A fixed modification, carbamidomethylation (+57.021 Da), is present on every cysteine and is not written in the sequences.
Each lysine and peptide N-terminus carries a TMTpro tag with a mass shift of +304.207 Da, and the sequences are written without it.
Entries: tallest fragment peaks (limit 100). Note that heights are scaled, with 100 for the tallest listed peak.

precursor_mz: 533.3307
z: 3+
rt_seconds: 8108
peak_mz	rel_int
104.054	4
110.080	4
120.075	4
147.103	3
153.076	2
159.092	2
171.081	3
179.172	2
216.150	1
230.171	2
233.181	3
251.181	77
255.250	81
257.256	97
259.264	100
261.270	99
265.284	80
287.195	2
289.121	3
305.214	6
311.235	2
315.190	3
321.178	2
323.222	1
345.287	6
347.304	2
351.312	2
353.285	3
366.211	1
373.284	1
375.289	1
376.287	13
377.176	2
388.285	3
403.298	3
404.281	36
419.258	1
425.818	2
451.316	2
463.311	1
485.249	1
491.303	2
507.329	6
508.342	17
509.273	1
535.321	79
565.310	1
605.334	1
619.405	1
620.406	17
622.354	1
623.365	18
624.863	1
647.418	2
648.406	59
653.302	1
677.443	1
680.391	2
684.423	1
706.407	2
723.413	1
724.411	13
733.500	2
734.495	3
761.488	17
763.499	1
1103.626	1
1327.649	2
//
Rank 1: VMILITDGK
P(correct): 99%
Modified residues: only the fixed ones
Molecular formula: C60[13C]14H130N12[15N]4O19S
Monoisotopic mass: 1596.9770 Da
Precursor mass error: -4.2 ppm
Backbone bonds with an ion: 8 of 8
Measured neutral mass: 1596.970 Da
Peak annotations:
m/z 104.054: M immonium
m/z 305.214: cleaved tag
m/z 376.287: a1
m/z 404.281: b1
m/z 419.258: y5(2+)
m/z 451.316: y1
m/z 507.329: a2
m/z 508.342: y2
m/z 535.321: b2
m/z 620.406: a3
m/z 623.365: y3
m/z 648.406: b3
m/z 706.407: y4-18
m/z 724.411: y4
m/z 761.488: b4

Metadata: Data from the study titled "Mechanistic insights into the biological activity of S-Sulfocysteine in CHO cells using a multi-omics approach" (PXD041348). Species of origin: Cricetulus griseus. The sample: run type: fraction series; strain: CHO-K1 GS; material: cells; extract: tryptic peptides, high pH reversed-phase fraction; fraction: fraction 4. Proteolysis: trypsin. Data acquired on timsTOF Pro.